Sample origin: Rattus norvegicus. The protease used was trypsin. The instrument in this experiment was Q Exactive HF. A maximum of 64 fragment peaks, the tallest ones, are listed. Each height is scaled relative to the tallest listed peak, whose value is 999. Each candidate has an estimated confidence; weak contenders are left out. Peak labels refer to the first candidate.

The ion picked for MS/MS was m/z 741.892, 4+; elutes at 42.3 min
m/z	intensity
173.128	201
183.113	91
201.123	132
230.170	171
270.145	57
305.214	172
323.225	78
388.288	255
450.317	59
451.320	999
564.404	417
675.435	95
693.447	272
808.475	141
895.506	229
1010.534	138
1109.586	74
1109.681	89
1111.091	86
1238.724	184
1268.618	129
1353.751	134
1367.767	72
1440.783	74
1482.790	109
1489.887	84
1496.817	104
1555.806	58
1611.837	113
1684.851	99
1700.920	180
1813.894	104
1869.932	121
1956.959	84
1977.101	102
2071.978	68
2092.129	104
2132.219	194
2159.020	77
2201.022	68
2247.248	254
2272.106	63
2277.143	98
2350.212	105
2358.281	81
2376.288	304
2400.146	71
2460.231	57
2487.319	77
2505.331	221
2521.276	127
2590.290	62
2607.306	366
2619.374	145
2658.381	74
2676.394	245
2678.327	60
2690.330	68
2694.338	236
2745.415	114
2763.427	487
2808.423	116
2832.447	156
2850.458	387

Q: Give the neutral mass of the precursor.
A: 2963.539 Da; that is (m/z − 1.00728) times 4.

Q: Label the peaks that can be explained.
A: {"451.32": "y1", "564.40": "y2", "693.45": "y3", "895.51": "y5", "173.13": "a2", "1700.92": "y9", "305.21": "tag ion", "808.48": "y4", "1010.53": "y6", "201.12": "b2", "1268.62": "y8", "675.44": "y3-H2O", "183.11": "b2-H2O", "1109.68": "internal EDK[TMTpro]K[TMTpro]", "2272.11": "b15", "270.15": "b3-H2O"}

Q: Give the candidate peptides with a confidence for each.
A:
- LSSGNEEDK[TMTpro]K[TMTpro]EEDSDEIK[TMTpro], probability 0.99

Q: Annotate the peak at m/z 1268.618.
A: Ion y8 is the peak at m/z 1268.618: the last 8 residues (EEDSDEIK), charge 1+.

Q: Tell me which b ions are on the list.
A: b2 and b15.

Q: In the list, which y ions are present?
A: y1, y2, y3, y4, y5, y6, y8 and y9.